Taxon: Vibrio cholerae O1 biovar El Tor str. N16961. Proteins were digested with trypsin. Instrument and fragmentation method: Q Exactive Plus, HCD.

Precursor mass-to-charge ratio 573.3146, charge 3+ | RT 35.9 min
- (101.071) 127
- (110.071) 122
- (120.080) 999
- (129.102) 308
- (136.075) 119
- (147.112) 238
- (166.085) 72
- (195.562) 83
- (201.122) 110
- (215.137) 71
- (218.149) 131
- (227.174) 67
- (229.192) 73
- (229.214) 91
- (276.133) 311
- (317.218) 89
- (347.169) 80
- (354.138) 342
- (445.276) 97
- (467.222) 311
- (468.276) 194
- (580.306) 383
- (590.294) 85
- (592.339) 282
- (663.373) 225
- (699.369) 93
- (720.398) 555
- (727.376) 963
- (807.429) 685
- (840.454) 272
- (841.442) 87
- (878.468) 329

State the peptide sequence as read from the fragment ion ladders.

For the precursor at m/z 573.3146 in charge state 3+, the neutral mass is 1716.922 Da.

Series: y; read from: C-terminus; start: water plus a proton (19.018):
y1 147.112: +128.094 = K
y2 218.149: +71.037 = A
y3 317.218: +99.069 = V
y4 445.276: +128.058 = Q
y5 592.339: +147.063 = F
y6 663.373: +71.034 = A
y7 720.398: +57.025 = G
y8 807.429: +87.031 = S
y9 878.468: +71.039 = A
Final y -> MH+: 839.46 = a gap, not read here

Reading the b ions from the N-terminus, with a proton (1.007) as the start:
b(n) 354.138: +353.131 = a gap, not read here
b(n) 467.222: +113.084 = L/I
b(n) 580.306: +113.084 = L/I
b(n) 727.376: +147.070 = F
b(n) 840.454: +113.078 = L/I

These singly charged ions give only part of the sequence: [353.131 Da]LLFLASGAFQVAK. Leu and Ile weigh the same, so both are written L.

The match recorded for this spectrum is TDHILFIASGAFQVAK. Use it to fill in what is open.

TDH accounts for the 353.131 gap (calc. 353.134).
Whole peptide: calculated 1716.920 Da, measured 1716.922.

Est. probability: 99%
Peak annotations: imm Q = 101.071, imm H = 110.071, imm F = 120.080, y1-H2O = 129.102, y1 = 147.112, y2-NH3 = 201.122, y2 = 218.149, internal IL = 227.174, internal FQ = 276.133, y3 = 317.218, internal AFQ = 347.169, b3 = 354.138, y4 = 445.276, b4 = 467.222, b5 = 580.306, y5 = 592.339, y6 = 663.373, y7 = 720.398, b6 = 727.376, y8 = 807.429, b7 = 840.454, y9 = 878.468